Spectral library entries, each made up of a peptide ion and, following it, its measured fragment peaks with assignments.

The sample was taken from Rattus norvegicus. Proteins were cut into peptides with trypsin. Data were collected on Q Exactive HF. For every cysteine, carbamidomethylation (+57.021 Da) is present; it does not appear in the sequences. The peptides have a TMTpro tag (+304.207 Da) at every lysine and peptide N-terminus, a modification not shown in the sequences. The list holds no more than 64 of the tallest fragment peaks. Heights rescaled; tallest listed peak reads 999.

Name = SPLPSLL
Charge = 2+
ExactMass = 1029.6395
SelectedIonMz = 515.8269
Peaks
110.071 ... 27
120.081 ... 37
136.076 ... 23
139.086 ... 11
156.077 ... 47
157.097 ... 92 (PS-CO internal)
167.081 ... 271 (PS-H2O internal)
173.128 ... 52 (SL-CO internal)
183.113 ... 17 (SL-H2O internal)
183.149 ... 19 (PL-CO internal)
185.092 ... 212 (PS internal)
201.123 ... 53 (SL internal)
211.144 ... 15 (PL internal)
230.170 ... 28
231.156 ... 86
233.180 ... 12
236.148 ... 31
245.153 ... 44
245.186 ... 99 (y2)
252.171 ... 27
270.181 ... 42
280.166 ... 102 (LPS-H2O internal)
287.698 ... 20
298.176 ... 55 (LPS internal)
303.145 ... 28
305.214 ... 58 (tag ion)
332.217 ... 10 (y3)
362.236 ... 13
364.251 ... 25 (a1)
374.236 ... 71
392.246 ... 484 (b1)
404.283 ... 24
418.299 ... 33
427.299 ... 150
429.271 ... 75 (y4)
451.320 ... 25
452.283 ... 40
459.289 ... 25
471.288 ... 30 (b2-H2O)
489.299 ... 46 (b2)
532.342 ... 19
574.388 ... 385 (a3)
584.373 ... 10 (b3-H2O)
601.381 ... 13
602.383 ... 999 (b3)
615.347 ... 10
616.349 ... 18
631.409 ... 22
730.372 ... 63
731.376 ... 126
758.473 ... 55 (a5)
768.457 ... 340 (b5-H2O)
786.468 ... 207 (b5)
Match probability: 90%
Other candidates: SPIPSIL (prob. 5%)

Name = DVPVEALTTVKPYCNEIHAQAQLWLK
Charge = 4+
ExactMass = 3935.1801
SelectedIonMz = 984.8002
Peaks
110.071 ... 188 (imm. H)
138.055 ... 57
230.170 ... 94
305.215 ... 92 (tag ion)
388.289 ... 78
420.241 ... 204 (b1)
451.320 ... 412 (y1)
519.310 ... 286 (b2)
550.389 ... 72
564.404 ... 323 (y2)
664.240 ... 74 (PYCNE internal)
715.432 ... 140 (b4)
750.484 ... 473 (y3)
844.474 ... 251 (b5)
863.568 ... 247 (y4)
915.511 ... 263 (b6)
960.605 ... 71
991.628 ... 145 (y5)
1028.597 ... 151 (b7)
1062.664 ... 203 (y6)
1129.646 ... 84 (b8)
1190.725 ... 140 (y7)
1212.680 ... 86 (b9-H2O)
1243.764 ... 68
1261.762 ... 118 (y8)
1311.750 ... 86 (b10-H2O)
1336.807 ... 75
1398.820 ... 127 (y9)
1450.892 ... 90
1734.064 ... 71 (a11)
1762.062 ... 999 (b11)
1906.809 ... 62
1924.823 ... 187
1968.841 ... 143
2023.158 ... 72
2158.115 ... 71 (y15-NH3)
2175.137 ... 298 (y15)
2249.267 ... 88
2425.295 ... 324 (b16)
2493.342 ... 70
2538.380 ... 302 (b17)
2607.436 ... 164 (y16)
2675.436 ... 330 (b18)
2706.513 ... 58 (y17)
2715.407 ... 80
2746.479 ... 258 (b19)
2762.500 ... 90
2806.555 ... 66
2874.534 ... 329 (b20)
2908.606 ... 88 (y19)
2945.572 ... 258 (b21)
2962.598 ... 83
3044.625 ... 71
3055.605 ... 57 (b22-H2O)
3073.629 ... 325 (b22)
3186.712 ... 197 (b23)
3417.886 ... 104 (y24)
3485.875 ... 58 (b25)
3762.046 ... 123
3775.060 ... 242
3779.062 ... 422
3918.171 ... 132
3935.191 ... 560
4192.443 ... 63
Match probability: 99%